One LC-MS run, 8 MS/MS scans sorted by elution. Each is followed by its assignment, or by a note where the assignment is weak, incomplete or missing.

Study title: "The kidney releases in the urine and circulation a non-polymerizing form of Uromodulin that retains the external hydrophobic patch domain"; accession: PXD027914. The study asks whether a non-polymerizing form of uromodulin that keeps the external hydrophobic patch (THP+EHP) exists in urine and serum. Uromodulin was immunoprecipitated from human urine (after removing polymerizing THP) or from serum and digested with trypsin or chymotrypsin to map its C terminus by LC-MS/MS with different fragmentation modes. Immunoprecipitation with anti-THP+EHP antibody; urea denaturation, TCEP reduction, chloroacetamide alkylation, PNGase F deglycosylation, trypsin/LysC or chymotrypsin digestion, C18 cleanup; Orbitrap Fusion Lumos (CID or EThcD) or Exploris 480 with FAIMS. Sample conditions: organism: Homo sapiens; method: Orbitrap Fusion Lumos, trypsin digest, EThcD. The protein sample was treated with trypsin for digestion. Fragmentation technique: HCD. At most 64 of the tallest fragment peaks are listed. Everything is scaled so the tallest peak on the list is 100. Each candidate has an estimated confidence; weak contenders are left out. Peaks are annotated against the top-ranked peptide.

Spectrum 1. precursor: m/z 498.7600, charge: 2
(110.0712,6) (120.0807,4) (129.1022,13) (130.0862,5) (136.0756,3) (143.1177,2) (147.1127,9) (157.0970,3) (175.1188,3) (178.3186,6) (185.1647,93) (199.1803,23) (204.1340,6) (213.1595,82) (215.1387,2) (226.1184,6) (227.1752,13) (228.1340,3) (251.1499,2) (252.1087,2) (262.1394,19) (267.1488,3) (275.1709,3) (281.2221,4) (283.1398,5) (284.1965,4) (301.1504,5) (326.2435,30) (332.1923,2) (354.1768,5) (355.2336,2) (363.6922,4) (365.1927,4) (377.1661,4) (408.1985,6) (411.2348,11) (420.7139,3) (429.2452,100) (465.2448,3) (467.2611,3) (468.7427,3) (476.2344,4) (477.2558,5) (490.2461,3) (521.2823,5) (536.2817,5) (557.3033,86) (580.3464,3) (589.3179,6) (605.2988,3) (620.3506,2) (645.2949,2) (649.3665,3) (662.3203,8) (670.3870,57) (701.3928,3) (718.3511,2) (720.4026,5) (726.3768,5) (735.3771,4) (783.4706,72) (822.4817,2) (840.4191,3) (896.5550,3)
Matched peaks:
147.1127 y(1)
262.1394 y(2)
377.1661 y(3)
476.2344 y(4)
589.3179 y(5)
726.3768 y(6)
363.6922 y(6)^2
840.4191 y(7)
420.7139 y(7)^2
157.0970 b(1)
408.1985 b(3)
521.2823 b(4)
620.3506 b(5)
735.3771 b(6)
130.0862 y(1)-NH3
718.3511 b(6)-NH3
129.1022 a(1)
490.2461 precursor-NH3^2
110.0712 imm H
ID: [Carbamyl]-LNHLVDDK (confidence 0.40)
Measured neutral mass: 995.505 Da

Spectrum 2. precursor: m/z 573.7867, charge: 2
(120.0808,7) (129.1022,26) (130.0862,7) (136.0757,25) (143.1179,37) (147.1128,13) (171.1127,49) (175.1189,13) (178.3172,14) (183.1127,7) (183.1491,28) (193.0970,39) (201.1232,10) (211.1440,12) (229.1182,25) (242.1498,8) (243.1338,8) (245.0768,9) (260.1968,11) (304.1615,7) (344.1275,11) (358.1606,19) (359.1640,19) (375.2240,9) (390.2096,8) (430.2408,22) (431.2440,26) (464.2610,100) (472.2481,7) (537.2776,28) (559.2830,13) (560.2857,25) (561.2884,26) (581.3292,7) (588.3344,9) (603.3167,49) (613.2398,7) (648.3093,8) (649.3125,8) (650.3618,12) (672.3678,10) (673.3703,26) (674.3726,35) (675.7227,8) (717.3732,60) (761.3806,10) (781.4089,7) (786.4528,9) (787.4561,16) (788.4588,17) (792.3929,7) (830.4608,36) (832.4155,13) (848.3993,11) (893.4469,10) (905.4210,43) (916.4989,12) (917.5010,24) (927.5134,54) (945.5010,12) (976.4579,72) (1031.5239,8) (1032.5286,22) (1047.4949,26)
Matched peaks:
147.1128 y(1)
260.1968 y(2)
375.2240 y(3)
603.3167 y(5)
848.3993 y(7)
905.4210 y(8)
976.4579 y(9)
1047.4949 y(10)
171.1127 b(2)
242.1498 b(3)
129.1022 y(1)-H2O
130.0862 y(1)-NH3
143.1179 a(2)
344.1275 int. PMD
ID: VAAGMNPMDLK (confidence 0.99)
Mods: none
Calculated mass: 1145.5573 Da
Measured neutral mass: 1145.559 Da

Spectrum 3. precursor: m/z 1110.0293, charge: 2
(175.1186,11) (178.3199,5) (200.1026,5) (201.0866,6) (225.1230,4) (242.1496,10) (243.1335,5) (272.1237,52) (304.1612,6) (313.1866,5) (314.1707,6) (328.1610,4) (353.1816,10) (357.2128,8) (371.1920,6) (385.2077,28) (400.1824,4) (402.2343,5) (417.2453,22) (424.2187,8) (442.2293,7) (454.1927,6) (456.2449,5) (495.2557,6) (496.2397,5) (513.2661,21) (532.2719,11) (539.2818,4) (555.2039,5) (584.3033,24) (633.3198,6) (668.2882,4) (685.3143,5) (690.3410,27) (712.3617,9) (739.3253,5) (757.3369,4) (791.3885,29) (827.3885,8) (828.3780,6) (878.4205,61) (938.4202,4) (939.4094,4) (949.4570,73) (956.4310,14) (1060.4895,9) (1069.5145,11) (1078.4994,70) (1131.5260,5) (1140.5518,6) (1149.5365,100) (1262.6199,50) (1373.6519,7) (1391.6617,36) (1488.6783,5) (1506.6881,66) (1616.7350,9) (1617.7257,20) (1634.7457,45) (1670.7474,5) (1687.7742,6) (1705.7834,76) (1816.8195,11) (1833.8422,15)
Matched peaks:
175.1186 y(1)
304.1612 y(2)
417.2453 y(3)
532.2719 y(4)
633.3198 y(5)
690.3410 y(6)
791.3885 y(7)
878.4205 y(8)
949.4570 y(9)
1078.4994 y(10)
1149.5365 y(11)
1262.6199 y(12)
1391.6617 y(13)
1506.6881 y(14)
1634.7457 y(15)
1705.7834 y(16)
1833.8422 y(17)
272.1237 b(3)
385.2077 b(4)
513.2661 b(5)
584.3033 b(6)
712.3617 b(7)
827.3885 b(8)
956.4310 b(9)
1069.5145 b(10)
1140.5518 b(11)
1060.4895 y(10)-H2O
1131.5260 y(11)-H2O
1373.6519 y(13)-H2O
1488.6783 y(14)-H2O
1616.7350 y(15)-H2O
1617.7257 y(15)-NH3
1687.7742 y(16)-H2O
1816.8195 y(17)-NH3
495.2557 b(5)-H2O
496.2397 b(5)-NH3
938.4202 b(9)-H2O
939.4094 b(9)-NH3
357.2128 a(4)
200.1026 int. QA
201.0866 int. AE
225.1230 int. EL-H2O
242.1496 int. LQ
243.1335 int. EL
313.1866 int. LQA
314.1707 int. AEL
328.1610 int. QAQ
353.1816 int. ELQ-H2O
371.1920 int. ELQ
442.2293 int. AELQ
ID: AAELQAQDELAEASTGTDLER picked at isotope +1 (confidence 0.99)
Mods: none
Calculated mass: 2217.0397 Da
Measured neutral mass: 2218.044 Da (M+1 peak)

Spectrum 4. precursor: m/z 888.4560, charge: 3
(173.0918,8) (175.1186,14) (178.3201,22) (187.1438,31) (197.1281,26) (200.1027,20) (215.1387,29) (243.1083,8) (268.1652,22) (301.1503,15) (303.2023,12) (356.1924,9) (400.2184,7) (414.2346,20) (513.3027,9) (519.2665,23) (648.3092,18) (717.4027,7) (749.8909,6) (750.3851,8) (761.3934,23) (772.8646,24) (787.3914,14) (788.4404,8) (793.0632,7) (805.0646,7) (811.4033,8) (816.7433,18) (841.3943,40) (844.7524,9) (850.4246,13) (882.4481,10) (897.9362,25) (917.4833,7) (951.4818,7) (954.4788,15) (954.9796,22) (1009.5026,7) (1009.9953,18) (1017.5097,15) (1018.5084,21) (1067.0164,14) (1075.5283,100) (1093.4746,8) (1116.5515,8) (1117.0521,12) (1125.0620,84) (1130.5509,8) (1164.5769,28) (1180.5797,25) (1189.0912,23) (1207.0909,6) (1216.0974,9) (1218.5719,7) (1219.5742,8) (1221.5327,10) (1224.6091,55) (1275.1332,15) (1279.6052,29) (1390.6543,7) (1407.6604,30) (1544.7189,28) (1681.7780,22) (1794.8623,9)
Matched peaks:
175.1186 y(1)
519.2665 y(4)
648.3092 y(5)
761.3934 y(6)
1017.5097 y(8)
1164.5769 y(9)
1279.6052 y(10)
1407.6604 y(11)
1544.7189 y(12)
772.8646 y(12)^2
1681.7780 y(13)
841.3943 y(13)^2
1794.8623 y(14)
897.9362 y(14)^2
954.4788 y(15)^2
1018.5084 y(16)^2
1075.5283 y(17)^2
1125.0620 y(18)^2
1189.0912 y(19)^2
793.0632 y(19)^3
1224.6091 y(20)^2
816.7433 y(20)^3
1275.1332 y(21)^2
850.4246 y(21)^3
215.1387 b(2)
414.2346 b(4)
513.3027 b(5)
749.8909 b(13)^2
951.4818 b(16)^2
1009.5026 y(16)-H2O^2
1009.9953 y(16)-NH3^2
1067.0164 y(17)-NH3^2
1116.5515 y(18)-NH3^2
1180.5797 y(19)-NH3^2
1216.0974 y(20)-NH3^2
197.1281 b(2)-H2O
268.1652 b(3)-H2O
187.1438 a(2)
882.4481 precursor-NH3^3
173.0918 int. TA
200.1027 int. AQ
243.1083 int. NQ
301.1503 int. TAQ
356.1924 int. NQI
400.2184 int. TAQV
954.9796 y(15)^2 M+1
1117.0521 y(18)-NH3^2 M+1
ID: LTAQVNQIIHHQDFQQLESAWR picked at isotope +1 (confidence 0.99)
Mods: none
Calculated mass: 2661.3412 Da
Measured neutral mass: 2662.346 Da (M+1 peak)

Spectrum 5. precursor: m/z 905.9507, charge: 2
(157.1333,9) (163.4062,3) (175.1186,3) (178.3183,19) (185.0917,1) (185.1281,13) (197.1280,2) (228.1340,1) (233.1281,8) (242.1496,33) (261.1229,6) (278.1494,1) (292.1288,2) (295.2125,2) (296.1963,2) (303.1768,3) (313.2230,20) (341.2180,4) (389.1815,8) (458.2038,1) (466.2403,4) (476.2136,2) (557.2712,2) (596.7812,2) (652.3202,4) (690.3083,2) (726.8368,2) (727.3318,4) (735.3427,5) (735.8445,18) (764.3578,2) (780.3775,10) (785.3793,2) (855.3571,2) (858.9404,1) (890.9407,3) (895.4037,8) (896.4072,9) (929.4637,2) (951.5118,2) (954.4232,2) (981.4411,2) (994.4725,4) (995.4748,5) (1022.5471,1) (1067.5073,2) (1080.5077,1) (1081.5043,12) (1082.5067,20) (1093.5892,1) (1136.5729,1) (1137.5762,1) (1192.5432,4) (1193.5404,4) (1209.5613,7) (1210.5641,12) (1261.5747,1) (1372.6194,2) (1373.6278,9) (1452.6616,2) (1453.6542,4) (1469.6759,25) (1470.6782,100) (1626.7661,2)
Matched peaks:
175.1186 y(1)
303.1768 y(2)
466.2403 y(3)
652.3202 y(4)
780.3775 y(5)
895.4037 y(6)
994.4725 y(7)
1081.5043 y(8)
1209.5613 y(9)
1372.6194 y(10)
1469.6759 y(11)
735.3427 y(11)^2
185.1281 b(2)
242.1496 b(3)
341.2180 b(4)
1192.5432 y(9)-NH3
1452.6616 y(11)-NH3
726.8368 y(11)-NH3^2
157.1333 a(2)
313.2230 a(4)
389.1815 int. PYQ
476.2136 int. PYQS
690.3083 int. PYQSVD
727.3318 y(11)-NH3^2 M+1
735.8445 y(11)^2 M+1
896.4072 y(6) M+1
995.4748 y(7) M+1
1082.5067 y(8) M+1
1193.5404 y(9)-NH3 M+1
1210.5641 y(9) M+1
1373.6278 y(10) M+1
1453.6542 y(11)-NH3 M+1
1470.6782 y(11) M+1
ID: ALGVPYQSVDQWYQR picked at isotope +1 (confidence 0.99)
Mods: none
Calculated mass: 1808.8846 Da
Measured neutral mass: 1809.887 Da (M+1 peak)

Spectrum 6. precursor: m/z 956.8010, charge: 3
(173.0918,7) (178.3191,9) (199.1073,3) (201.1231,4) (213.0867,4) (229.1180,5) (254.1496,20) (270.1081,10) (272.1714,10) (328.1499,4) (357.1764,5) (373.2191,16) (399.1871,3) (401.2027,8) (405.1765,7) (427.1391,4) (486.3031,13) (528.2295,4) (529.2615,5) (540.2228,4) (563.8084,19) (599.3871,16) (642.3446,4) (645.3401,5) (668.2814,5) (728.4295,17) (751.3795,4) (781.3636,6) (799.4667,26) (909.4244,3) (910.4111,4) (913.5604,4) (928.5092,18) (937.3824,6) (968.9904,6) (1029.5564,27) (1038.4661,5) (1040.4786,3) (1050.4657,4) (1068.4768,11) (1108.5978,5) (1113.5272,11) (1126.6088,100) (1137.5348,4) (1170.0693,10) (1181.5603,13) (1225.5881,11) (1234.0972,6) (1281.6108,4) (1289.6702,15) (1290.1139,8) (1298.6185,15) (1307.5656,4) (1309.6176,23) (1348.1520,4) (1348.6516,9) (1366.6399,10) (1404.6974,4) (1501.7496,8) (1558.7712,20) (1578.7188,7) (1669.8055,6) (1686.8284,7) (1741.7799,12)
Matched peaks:
272.1714 y(2)
373.2191 y(3)
486.3031 y(4)
599.3871 y(5)
728.4295 y(6)
799.4667 y(7)
928.5092 y(8)
1029.5564 y(9)
1126.6088 y(10)
563.8084 y(10)^2
1289.6702 y(11)
645.3401 y(11)^2
1404.6974 y(12)
1501.7496 y(13)
751.3795 y(13)^2
1558.7712 y(14)
1686.8284 y(15)
968.9904 y(17)^2
1113.5272 y(19)^2
1170.0693 y(20)^2
1234.0972 y(21)^2
1348.1520 y(23)^2
173.0918 b(2)
401.2027 b(4)
529.2615 b(5)
642.3446 b(6)
1068.4768 b(9)
1181.5603 b(10)
1309.6176 b(11)
1366.6399 b(12)
1578.7188 b(14)
1741.7799 b(15)
1298.6185 b(23)^2
1108.5978 y(10)-H2O
1669.8055 y(15)-NH3
1225.5881 y(21)-NH3^2
254.1496 b(3)-H2O
1050.4657 b(9)-H2O
1040.4786 a(9)
199.1073 int. PT
201.1231 int. TV
213.0867 int. PD
229.1180 int. VE
270.1081 int. GPD
328.1499 int. PTE
357.1764 int. VEQ
399.1871 int. PTEA
427.1391 int. C[Carbamidomethyl]EH
528.2295 int. PTEAE
540.2228 int. LC[Carbamidomethyl]EH
1348.6516 y(23)^2 M+1
ID: ATVEQLC[Carbamidomethyl]EHIQGPDYPTEAEIITPR picked at isotope +1 (confidence 0.99)
Mods: carbamidomethylation on C7
Calculated mass: 2866.3807 Da
Measured neutral mass: 2867.381 Da (M+1 peak)

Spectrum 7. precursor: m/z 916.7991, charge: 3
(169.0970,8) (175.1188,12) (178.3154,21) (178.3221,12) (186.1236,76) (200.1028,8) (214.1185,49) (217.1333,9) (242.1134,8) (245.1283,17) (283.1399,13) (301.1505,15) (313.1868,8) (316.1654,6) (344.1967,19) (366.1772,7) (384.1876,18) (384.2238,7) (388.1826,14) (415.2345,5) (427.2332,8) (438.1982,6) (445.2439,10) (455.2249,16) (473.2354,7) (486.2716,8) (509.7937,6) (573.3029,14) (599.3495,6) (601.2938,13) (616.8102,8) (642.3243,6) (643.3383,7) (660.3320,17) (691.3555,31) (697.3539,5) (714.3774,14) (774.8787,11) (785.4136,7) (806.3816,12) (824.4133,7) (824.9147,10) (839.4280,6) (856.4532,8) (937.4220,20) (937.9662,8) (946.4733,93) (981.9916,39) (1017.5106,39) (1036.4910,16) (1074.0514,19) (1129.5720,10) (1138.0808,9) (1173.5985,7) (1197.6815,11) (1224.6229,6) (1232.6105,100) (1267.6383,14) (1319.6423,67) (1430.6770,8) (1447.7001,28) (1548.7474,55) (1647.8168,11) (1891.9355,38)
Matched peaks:
175.1188 y(1)
691.3555 y(5)
806.3816 y(6)
937.4220 y(7)
1036.4910 y(8)
1232.6105 y(10)
616.8102 y(10)^2
1319.6423 y(11)
660.3320 y(11)^2
1447.7001 y(12)
1548.7474 y(13)
774.8787 y(13)^2
1647.8168 y(14)
824.4133 y(14)^2
1891.9355 y(16)
946.4733 y(16)^2
981.9916 y(17)^2
1017.5106 y(18)^2
1074.0514 y(19)^2
1138.0808 y(20)^2
1173.5985 y(21)^2
1267.6383 y(23)^2
214.1185 b(2)
301.1505 b(3)
473.2354 b(5)
601.2938 b(6)
714.3774 b(7)
785.4136 b(8)
856.4532 b(9)
1430.6770 y(12)-NH3
937.9662 y(16)-NH3^2
1129.5720 y(20)-NH3^2
283.1399 b(3)-H2O
384.1876 b(4)-H2O
455.2249 b(5)-H2O
697.3539 b(7)-NH3
839.4280 b(9)-NH3
186.1236 a(2)
573.3029 a(6)
169.0970 int. AP
200.1028 int. AQ
217.1333 int. PF-CO
245.1283 int. PF
313.1868 int. AQI
316.1654 int. APF
344.1967 int. PFV
384.2238 int. AQIA
388.1826 int. STAQ
415.2345 int. APFV
445.2439 int. PFVT
824.9147 y(14)^2 M+1
ID: NVSTAQIAAPFVTQSPVVMDC[Carbamidomethyl]KLDR picked at isotope +1 (confidence 0.99)
Mods: carbamidomethylation on C21
Calculated mass: 2746.3782 Da
Measured neutral mass: 2747.375 Da (M+1 peak)

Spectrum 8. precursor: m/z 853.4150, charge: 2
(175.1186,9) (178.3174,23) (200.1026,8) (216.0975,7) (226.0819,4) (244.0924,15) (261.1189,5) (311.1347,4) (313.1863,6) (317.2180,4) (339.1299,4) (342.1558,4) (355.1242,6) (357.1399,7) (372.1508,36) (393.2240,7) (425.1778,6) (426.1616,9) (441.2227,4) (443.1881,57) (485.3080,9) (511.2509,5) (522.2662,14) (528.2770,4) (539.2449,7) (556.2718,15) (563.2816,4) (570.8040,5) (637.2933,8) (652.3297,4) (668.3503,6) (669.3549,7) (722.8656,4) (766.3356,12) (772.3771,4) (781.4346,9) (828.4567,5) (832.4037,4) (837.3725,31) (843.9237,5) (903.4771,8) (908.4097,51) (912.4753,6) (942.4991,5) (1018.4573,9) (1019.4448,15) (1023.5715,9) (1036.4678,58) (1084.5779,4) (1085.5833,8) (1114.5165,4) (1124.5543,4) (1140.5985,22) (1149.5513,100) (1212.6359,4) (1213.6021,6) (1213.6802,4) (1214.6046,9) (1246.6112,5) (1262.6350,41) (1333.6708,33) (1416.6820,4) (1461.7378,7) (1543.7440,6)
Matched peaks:
175.1186 y(1)
393.2240 y(3)
522.2662 y(4)
637.2933 y(5)
766.3356 y(6)
837.3725 y(7)
908.4097 y(8)
1036.4678 y(9)
1149.5513 y(10)
1262.6350 y(11)
1333.6708 y(12)
1461.7378 y(13)
244.0924 b(2)
372.1508 b(3)
443.1881 b(4)
556.2718 b(5)
669.3549 b(6)
1018.4573 y(9)-H2O
1019.4448 y(9)-NH3
226.0819 b(2)-H2O
355.1242 b(3)-NH3
425.1778 b(4)-H2O
426.1616 b(4)-NH3
539.2449 b(5)-NH3
652.3297 b(6)-NH3
216.0975 a(2)
528.2770 a(5)
200.1026 int. QA
313.1863 int. QAI
ID: NEQAILQAAEDEFAR picked at isotope +1 (confidence 0.50); or NEQAIIQAAEDEFAR picked at isotope +1 (confidence 0.50)
These differ only by I and L, which have the same mass.
Measured neutral mass: 1704.815 Da (M+1 peak)